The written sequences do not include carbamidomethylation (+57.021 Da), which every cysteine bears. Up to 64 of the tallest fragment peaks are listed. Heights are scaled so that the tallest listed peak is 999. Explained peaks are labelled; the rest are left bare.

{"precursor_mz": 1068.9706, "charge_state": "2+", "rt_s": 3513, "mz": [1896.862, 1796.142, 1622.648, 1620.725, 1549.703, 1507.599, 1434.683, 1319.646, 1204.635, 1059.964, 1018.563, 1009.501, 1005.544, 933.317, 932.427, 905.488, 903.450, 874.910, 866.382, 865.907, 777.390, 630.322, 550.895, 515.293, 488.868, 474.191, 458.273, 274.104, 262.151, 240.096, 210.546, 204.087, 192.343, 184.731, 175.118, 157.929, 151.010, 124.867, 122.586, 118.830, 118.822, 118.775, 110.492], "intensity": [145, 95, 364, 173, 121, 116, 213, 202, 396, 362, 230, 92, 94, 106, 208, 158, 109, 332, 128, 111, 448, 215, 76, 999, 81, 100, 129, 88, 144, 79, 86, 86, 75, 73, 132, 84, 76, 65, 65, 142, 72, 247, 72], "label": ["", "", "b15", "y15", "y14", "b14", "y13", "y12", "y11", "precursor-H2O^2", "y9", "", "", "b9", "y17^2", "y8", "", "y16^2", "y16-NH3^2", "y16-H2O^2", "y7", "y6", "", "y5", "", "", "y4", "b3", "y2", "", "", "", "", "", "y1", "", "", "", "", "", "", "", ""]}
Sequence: SGEDQADDDGELKFDGPVSR (confidence 99%)
Modified residues: none | Calculated monoisotopic mass: 2135.9243 Da | Backbone bonds with an ion: 15 of 19 | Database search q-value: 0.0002

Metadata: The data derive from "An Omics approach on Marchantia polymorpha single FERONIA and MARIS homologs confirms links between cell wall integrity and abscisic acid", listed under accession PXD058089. In terms of species, the sample is from Marchantia polymorpha. Proteolytic enzyme: trypsin. Acquisition: HCD on Q Exactive Plus.